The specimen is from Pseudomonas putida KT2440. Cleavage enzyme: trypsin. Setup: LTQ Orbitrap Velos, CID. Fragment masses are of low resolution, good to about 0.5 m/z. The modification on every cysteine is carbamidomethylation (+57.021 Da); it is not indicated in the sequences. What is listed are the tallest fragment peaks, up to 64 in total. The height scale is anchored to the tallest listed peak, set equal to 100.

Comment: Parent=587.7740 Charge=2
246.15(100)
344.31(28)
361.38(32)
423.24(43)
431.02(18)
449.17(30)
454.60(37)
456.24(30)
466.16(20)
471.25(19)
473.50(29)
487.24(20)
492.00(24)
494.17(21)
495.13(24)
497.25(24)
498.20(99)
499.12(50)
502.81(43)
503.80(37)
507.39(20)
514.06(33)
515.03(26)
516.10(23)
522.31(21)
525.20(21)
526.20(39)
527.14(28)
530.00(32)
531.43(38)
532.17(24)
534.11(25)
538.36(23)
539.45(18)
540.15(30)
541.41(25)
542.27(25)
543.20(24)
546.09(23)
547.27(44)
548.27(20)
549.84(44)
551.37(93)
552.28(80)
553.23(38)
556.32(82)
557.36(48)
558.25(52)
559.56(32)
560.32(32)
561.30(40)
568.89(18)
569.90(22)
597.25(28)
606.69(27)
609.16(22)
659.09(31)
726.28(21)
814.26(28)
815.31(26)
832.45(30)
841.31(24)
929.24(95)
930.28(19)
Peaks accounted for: y2 246.15, y3 361.38, y4 498.20, y5 597.25, y6 726.28, y7 841.31, y8²⁺ 502.81, y9²⁺ 531.43, b4 449.17, b7 814.26, b8 929.24, b4-H2O 431.02, b8 13C 930.28
Interpretation: LGYDEVHN[+0.9840]AR [secure]
Molecular formula: C50H75N15O18; Explained intensity: 26%; Backbone bonds with an ion: 8 of 9